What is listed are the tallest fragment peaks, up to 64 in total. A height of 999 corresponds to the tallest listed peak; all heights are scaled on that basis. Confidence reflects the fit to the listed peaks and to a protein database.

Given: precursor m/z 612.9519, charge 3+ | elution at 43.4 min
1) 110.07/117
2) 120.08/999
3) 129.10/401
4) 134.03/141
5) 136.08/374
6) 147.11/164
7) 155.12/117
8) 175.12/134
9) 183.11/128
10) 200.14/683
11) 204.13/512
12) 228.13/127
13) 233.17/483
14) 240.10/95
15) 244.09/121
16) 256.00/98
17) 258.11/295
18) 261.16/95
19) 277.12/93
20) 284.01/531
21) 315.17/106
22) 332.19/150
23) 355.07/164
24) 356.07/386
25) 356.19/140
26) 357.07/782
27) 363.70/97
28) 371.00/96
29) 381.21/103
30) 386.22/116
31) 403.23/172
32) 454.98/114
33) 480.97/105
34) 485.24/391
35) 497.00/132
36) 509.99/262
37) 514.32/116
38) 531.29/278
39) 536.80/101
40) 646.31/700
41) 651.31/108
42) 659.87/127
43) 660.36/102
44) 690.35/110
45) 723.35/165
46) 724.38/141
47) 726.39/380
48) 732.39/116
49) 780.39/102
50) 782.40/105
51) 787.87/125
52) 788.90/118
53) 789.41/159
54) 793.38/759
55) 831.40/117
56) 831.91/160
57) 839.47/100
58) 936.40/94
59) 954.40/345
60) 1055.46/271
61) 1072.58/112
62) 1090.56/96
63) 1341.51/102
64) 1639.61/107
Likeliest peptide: NLQEPSLTC[+57.0215]FDQAQGK as its M+1 isotope, 0.70 / NLQEPSLTC[+57.0215]FDQ[+0.9840]AQGK, 0.20
Protein: Regulator of G-protein signaling 8 (RGS8, P57771)
Protein positions: 134-149
Labelled peaks (top candidate): 147.11: y(1) +K, 204.13: y(2) +G, 332.19: y(3) +Q, 403.23: y(4) +A, 531.29: y(5) +Q, 646.31: y(6) +D, 793.38: y(7) +F, 228.13: b(2) +NL, 356.19: b(3) +Q, 485.24: b(4) +E, 782.40: b(7) +PSL, 129.10: y(1)-H2O, 315.17: y(3)-NH3, 651.31: b(6)-H2O, 200.14: a(2), 120.08: immonium F

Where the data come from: The biological source of the sample is Homo sapiens. The peptides result from digestion with trypsin. Fragmentation used: HCD.